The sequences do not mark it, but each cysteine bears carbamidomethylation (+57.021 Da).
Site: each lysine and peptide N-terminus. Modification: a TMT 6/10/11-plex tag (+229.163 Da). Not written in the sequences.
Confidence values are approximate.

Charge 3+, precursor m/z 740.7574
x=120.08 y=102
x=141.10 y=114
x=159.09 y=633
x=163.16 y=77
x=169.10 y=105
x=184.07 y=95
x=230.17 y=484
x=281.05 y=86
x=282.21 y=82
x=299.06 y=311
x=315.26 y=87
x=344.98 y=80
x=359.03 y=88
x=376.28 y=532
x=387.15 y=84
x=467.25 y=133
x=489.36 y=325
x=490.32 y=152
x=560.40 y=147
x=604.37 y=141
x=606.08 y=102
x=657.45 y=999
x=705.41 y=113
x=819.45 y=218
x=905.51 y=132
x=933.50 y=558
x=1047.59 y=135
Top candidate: IFNTNNLWMSLPAIK (very strong, 99%)
Error: -1.7 ppm
Cleavages seen: 9 of 14
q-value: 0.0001
Protein match: UTP--glucose-1-phosphate uridylyltransferase (ugp2a, A0A8M2B230)
Residues: 378-392
Measured neutral mass: 2219.250 Da
Residues whose order the peaks leave open: I1-F2, L7-L11
Annotated peaks:
x=120.08 y=102 "F immonium"
x=141.10 y=114 "internal-PA-CO"
x=159.09 y=633 "W immonium"
x=163.16 y=77 "?"
x=169.10 y=105 "internal-PA"
x=184.07 y=95 "?"
x=230.17 y=484 "whole tag"
x=281.05 y=86 "?"
x=282.21 y=82 "?"
x=299.06 y=311 "?"
x=315.26 y=87 "a1+"
x=344.98 y=80 "?"
x=359.03 y=88 "?"
x=376.28 y=532 "y1+"
x=387.15 y=84 "?"
x=467.25 y=133 "?"
x=489.36 y=325 "y2+"
x=490.32 y=152 "b2+"
x=560.40 y=147 "y3+"
x=604.37 y=141 "b3+"
x=606.08 y=102 "?"
x=657.45 y=999 "y4+"
x=705.41 y=113 "b4+"
x=819.45 y=218 "b5+"
x=905.51 y=132 "a6+"
x=933.50 y=558 "b6+"
x=1047.59 y=135 "?"

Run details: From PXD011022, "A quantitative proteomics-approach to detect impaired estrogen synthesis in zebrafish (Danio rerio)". Species sampled: Danio rerio. Experimental condition: material: liver; time: 21 days exposure. Protein cleavage by trypsin. The measurements were made on Q Exactive.